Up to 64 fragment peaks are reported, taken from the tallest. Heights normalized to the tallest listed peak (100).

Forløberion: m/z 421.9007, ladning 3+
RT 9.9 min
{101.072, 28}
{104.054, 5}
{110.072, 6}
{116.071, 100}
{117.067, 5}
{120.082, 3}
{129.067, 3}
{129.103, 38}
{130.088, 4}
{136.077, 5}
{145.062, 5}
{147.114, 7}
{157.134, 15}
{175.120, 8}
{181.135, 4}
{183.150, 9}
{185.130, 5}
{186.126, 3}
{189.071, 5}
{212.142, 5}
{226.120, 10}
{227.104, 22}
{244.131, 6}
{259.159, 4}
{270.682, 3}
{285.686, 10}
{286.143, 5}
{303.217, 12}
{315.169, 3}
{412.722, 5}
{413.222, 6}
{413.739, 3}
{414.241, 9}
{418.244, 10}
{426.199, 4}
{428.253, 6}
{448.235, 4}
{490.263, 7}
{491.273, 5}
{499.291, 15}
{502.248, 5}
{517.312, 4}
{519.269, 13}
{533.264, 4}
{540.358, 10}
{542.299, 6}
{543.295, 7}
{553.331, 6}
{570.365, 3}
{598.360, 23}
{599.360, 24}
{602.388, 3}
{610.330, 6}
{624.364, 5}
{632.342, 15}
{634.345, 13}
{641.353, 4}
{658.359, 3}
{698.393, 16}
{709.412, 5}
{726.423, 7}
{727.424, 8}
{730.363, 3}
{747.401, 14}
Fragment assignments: a1+ = 101.072, Imm-Y = 136.077, y1+ = 175.120, y4++ = 259.159, y2+ = 303.217, y3+ = 418.244, b3+ = 448.235, y8++ = 490.263, a4+ = 491.273, b4-NH3+ = 502.248, y4+ = 517.312, b4+ = 519.269, y5+ = 632.342, y6-H2O+ = 727.424, b6-NH3+ = 730.363
Top hit: QRYALDVDKR (prob. 99%)
Modified residues: none
Monoisotopic mass: 1262.6731 Da
Precursor mass error: +5.6 ppm
Bond coverage: 8 of 9
Organism: Acididesulfobacillus acetoxydans
Observed mass: 1262.680 Da
Probable co-eluting peptide: ALKDAVQP/2 at m/z 421.24, with y1+ = 116.071, b2+ = 185.130, y2+ = 244.131, b4+ = 428.253, b5+ = 499.291, b6+ = 598.360, b7+ = 726.423

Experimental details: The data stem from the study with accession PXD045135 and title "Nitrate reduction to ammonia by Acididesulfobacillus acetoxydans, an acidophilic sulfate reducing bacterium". Source species: Acididesulfobacillus acetoxydans. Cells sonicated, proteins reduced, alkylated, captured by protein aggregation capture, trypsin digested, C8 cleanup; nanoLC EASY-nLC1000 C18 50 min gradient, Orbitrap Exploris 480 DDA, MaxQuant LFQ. Sample conditions: strain: DSM 29876; material: cells; medium: anoxic basal medium with glycerol and yeast extract; time: mid-exponential phase; treatment: sulfate as electron acceptor (20 mM sulfate). Proteins were digested with trypsin. Instrument = Orbitrap Exploris 480; fragmentation = HCD.